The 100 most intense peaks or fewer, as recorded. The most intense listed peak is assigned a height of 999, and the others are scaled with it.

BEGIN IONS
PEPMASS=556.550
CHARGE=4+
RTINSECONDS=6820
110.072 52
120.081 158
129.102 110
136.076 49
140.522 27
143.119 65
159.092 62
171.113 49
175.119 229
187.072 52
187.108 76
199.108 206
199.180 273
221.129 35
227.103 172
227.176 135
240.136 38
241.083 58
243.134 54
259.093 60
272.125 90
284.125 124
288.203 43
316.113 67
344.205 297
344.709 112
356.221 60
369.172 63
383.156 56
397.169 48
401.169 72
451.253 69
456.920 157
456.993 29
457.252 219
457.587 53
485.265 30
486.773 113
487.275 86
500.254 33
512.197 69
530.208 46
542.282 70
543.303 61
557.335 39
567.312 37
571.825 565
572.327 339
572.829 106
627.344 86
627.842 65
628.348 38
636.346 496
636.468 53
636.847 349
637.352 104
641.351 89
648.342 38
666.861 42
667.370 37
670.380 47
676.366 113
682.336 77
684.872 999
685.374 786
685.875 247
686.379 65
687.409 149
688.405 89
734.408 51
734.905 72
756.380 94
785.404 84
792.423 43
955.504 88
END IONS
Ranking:
1. LIEEGVDVPEGLAVDWIGRR - very high, 99%
Modifications: none | Elemental formula: C99H159N27O31 | Bond coverage: 13 of 19 | Source protein: Pro-epidermal growth factor (EGF, P01133) | Position in protein: 549-568 | Precursor neutral mass: 2222.171 Da
Annotation: 684.872 y12++ | 685.374 y12++ isotope | 571.825 y10++ | 636.346 y11++ | 636.847 y11++ isotope | 572.327 y10++ isotope | 344.205 y5++ | 199.180 a2 | 685.875 y12++ 2nd isotope | 175.119 y1 | 457.252 y12+++ isotope | 199.108 int. PE-CO | 227.103 int. PE | 456.920 y12+++ | 687.409 y5 | 227.176 b2 | 284.125 int. PEG | 676.366 y12-NH3++ | 486.773 y8++ | 344.709 y5++ isotope | 572.829 y10++ 2nd isotope | 637.352 y11++ 2nd isotope | 756.380 b7 | 272.125 int. GVD | 641.351 b6 | 955.504 y8-NH3 | 487.275 y8++ isotope | 627.344 y11-H2O++ | 785.404 y6-NH3 | 401.169 int. EGVD | 734.905 y13++ isotope | 542.282 b5 | 451.253 y7++ | 316.113 int. EEG | 143.119 int. GL-CO | 686.379 y12++ 3rd isotope | 627.842 y11-H2O++ isotope | 159.092 Imm-W | 356.221 b3 | 259.093 int. EE | 241.083 int. EE-H2O | 243.134 int. IE | 457.587 y12+++ 2nd isotope | 187.072 int. EG | 734.408 y13++ | 171.113 int. GL | 670.380 y5-NH3 | 628.348 y11-H2O++ 2nd isotope | 567.312 int. PEGLAV | 485.265 b4

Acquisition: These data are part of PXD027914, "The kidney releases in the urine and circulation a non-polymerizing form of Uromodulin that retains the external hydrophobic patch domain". The sample under study is from Homo sapiens. The sample: material: urine; method: Orbitrap Exploris 480, FAIMS 3 compensation voltages, 180 min gradient. Digest: trypsin. Fragmentation by HCD.